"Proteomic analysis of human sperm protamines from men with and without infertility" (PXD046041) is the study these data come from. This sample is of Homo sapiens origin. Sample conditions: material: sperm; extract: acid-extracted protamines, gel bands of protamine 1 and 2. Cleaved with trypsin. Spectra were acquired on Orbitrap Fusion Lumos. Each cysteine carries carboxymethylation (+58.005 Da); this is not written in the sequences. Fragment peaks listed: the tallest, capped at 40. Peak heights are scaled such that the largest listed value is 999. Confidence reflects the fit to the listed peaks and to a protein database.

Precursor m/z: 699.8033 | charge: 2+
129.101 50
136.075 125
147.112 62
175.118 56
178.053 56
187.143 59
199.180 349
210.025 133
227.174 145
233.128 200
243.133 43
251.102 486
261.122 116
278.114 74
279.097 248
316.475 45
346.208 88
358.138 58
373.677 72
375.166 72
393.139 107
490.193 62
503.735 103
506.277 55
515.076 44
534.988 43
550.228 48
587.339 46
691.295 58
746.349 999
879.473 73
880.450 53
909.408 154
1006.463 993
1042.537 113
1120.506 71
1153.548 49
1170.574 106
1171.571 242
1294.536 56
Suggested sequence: DYNPYPVCRVD
Estimated confidence: 99%
Chemical formula: C61H87N15O21S | Error: -0.1 ppm | Matched intensity: 66% | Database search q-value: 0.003 | Organism: Homo sapiens | Specificity: one end was not made by the enzyme | Residues the ladder does not order: D1-Y2, P6-V7, C8-D11
Peak labels:
y6: 746.349
y8: 1006.463
a2: 251.102
b2: 279.097
int PY-CO: 233.128
y7: 909.408
immonium Y: 136.075
int PY: 261.122
b3: 393.139
y8²⁺: 503.735
int YN: 278.114
y6²⁺: 373.677
int YNP: 375.166
y9: 1120.506
b4: 490.193
prec-NH3²⁺: 691.295
y4: 550.228